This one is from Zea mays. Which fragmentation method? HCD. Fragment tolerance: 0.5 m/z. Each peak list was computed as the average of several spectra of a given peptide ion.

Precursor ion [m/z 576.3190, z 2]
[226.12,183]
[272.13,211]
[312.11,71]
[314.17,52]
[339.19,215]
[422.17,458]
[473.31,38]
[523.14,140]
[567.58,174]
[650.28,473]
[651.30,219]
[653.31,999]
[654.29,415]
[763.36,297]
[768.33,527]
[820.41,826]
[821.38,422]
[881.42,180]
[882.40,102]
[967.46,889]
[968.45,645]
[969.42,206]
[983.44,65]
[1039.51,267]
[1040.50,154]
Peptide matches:
1. AIFGLEVSTSK: 99%
Modified residues: none
Elemental formula: C52H86N12O17
Theoretical neutral mass: 1150.6234 Da
Share of listed intensity explained: 54%
Backbone bonds with an ion: 5 of 10
Taxon: Zea mays
Peak labels: b3-H2O at 314.17, y4 at 422.17, parent-H2O++ at 567.58, y6 at 650.28, y6 M+1 at 651.30, y7 at 763.36, y8 at 820.41, y8 M+1 at 821.38, y9 at 967.46, y9 M+1 at 968.45